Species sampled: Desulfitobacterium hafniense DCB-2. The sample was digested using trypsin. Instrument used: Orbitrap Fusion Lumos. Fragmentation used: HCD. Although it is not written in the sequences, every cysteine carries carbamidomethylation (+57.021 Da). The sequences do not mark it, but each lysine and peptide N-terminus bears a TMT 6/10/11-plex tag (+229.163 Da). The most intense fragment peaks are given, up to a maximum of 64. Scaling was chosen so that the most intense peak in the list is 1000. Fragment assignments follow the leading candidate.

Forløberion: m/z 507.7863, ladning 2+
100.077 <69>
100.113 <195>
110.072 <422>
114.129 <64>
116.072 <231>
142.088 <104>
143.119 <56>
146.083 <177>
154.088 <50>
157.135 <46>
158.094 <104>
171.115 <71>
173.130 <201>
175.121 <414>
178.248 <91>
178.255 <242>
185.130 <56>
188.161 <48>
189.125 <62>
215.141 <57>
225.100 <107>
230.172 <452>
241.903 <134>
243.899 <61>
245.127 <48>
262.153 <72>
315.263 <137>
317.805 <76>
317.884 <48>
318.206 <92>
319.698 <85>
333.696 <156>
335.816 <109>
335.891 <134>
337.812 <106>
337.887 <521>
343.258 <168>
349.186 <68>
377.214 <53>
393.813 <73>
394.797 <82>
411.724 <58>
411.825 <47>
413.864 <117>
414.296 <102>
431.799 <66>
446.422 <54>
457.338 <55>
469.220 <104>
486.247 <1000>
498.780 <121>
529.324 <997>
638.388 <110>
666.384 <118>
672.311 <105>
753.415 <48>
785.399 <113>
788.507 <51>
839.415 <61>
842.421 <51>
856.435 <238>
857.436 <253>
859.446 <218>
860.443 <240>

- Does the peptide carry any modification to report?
  No modification to report.

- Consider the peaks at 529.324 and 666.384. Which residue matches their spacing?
  The step is 137.060; histidine (H) has residue mass 137.059 and matches it.

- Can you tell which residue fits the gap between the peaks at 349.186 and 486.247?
  The two peaks differ by 137.061; this matches histidine (H), residue mass 137.059.

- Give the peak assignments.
  y4 486.25, b3 529.32, cleaved tag 230.17, immonium H 110.07, y1 175.12, b1 343.26, b4^2 333.70, a1 315.26, p-18^2 498.78, b4 666.38, a4 638.39, internal-HS 225.10, y6 672.31, y4-17 469.22, y1-17 158.09, b2 414.30, y2 262.15, y3 349.19, b6-18^2 411.72, b5^2 377.21, b5 753.42, y2-17 245.13

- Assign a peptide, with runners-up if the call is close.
  LADHSSR (confidence 99%)

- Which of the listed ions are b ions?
  b1, b2, b3, b4 and b5.

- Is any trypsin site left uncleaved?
  None present.

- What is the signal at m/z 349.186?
  m/z 349.186 is identified as y3, representing the last 3 residues (SSR), charge 1+.

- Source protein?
  Methyl-accepting chemotaxis sensory transducer (Dhaf_4362, B8FVG5), residues 210 to 216.